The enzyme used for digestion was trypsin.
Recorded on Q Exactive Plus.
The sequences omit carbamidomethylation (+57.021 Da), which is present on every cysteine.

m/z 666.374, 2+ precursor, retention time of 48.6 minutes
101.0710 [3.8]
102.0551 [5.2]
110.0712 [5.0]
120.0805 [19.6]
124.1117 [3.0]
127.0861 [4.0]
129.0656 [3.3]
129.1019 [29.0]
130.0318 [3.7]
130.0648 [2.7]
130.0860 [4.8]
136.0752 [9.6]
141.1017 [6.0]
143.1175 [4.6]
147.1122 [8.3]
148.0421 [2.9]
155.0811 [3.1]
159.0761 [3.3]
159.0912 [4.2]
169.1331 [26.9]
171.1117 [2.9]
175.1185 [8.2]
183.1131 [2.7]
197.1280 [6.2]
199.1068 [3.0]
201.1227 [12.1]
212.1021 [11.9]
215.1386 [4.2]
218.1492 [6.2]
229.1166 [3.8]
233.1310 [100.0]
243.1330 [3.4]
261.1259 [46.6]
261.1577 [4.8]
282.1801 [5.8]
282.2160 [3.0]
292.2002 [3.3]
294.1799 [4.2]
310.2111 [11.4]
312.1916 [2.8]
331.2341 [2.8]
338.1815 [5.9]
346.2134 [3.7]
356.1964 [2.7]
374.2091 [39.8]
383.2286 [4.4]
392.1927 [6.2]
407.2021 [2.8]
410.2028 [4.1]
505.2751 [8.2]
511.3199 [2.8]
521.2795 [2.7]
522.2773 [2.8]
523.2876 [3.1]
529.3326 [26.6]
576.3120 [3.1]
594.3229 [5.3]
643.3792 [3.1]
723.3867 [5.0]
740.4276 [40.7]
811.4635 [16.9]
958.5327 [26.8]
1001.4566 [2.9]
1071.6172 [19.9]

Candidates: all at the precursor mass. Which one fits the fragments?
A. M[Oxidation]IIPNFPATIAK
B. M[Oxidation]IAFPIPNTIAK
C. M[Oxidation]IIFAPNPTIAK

C. The b and y ion matches total 7 for A, 6 for B and 12 for C.

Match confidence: 99%
Interpreted peaks: 233.13 (a2), 261.13 (b2), 740.43 (y7), 374.21 (b3), 129.10 (y1-H2O), 958.53 (y9), 529.33 (y5), 1071.62 (y10), 120.08 (Imm-F), 811.46 (y8), 201.12 (y2-NH3), 212.10 (internal-PN), 310.21 (b3-CH4SO), 147.11 (y1), 218.15 (y2), 197.13 (b2-CH4SO), 594.32 (internal-PNPTIA), 130.09 (y1-NH3), 261.16 (internal-IF), 383.23 (internal-PTIA), 215.14 (internal-TI), 294.18 (internal-PTI-H2O), 410.20 (internal-PNPT), 346.21 (a3), 523.29 (internal-PNPTI), 643.38 (y6), 199.11 (internal-PT), 171.11 (internal-PT-CO), 511.32 (y5-H2O), 312.19 (internal-PTI), 331.23 (y3), 356.20 (b3-H2O), 521.28 (b4)